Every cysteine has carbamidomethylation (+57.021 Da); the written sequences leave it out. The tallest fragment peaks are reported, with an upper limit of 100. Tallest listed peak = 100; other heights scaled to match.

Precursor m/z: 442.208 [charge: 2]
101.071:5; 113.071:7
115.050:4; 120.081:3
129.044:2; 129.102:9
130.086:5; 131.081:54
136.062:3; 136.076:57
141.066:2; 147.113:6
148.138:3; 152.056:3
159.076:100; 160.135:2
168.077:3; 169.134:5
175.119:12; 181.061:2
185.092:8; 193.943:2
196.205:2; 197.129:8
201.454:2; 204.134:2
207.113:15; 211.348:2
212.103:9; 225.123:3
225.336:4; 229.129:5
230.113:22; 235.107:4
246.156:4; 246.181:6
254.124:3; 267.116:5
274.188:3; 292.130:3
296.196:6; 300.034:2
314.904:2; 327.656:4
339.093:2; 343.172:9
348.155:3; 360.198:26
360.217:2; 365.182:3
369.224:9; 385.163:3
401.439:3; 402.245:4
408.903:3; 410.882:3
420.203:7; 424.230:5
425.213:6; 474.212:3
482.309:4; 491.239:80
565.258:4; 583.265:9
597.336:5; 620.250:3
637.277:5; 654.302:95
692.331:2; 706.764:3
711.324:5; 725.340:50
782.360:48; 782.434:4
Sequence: TGAYMNRA (99%)
PTMs: none | Calculated monoisotopic mass: 882.4018 Da | Share of listed intensity explained: 73% | Backbone bonds with an ion: 6 of 7 | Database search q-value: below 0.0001
Assigned peaks:
mz,ion
159.076,b2
654.302,y5
491.239,y4
136.076,Y immonium
131.081,a2
725.340,y6
782.360,y7
360.198,y3
230.113,b3
207.113,internal AY-CO
343.172,y3-NH3
212.103,b3-H2O
229.129,y2-NH3
637.277,y5-NH3
235.107,internal AY
565.258,internal YMNR
246.156,y2
327.656,y5^2
620.250,b6-H2O
474.212,y4-NH3
292.130,internal GAY
141.066,b2-H2O

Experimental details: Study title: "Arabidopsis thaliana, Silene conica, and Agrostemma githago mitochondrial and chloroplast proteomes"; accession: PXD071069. Sample details: organism: Arabidopsis thaliana; strain: Col-0; material: purified chloroplasts from rosette leaves; time: about 9 weeks after sowing; medium: potting mix, short day (10 h light); extract: PreOmics iST lysis, S-trap tryptic digest. The proteins underwent trypsin digestion. Recorded with HCD fragmentation (instrument: Q Exactive HF).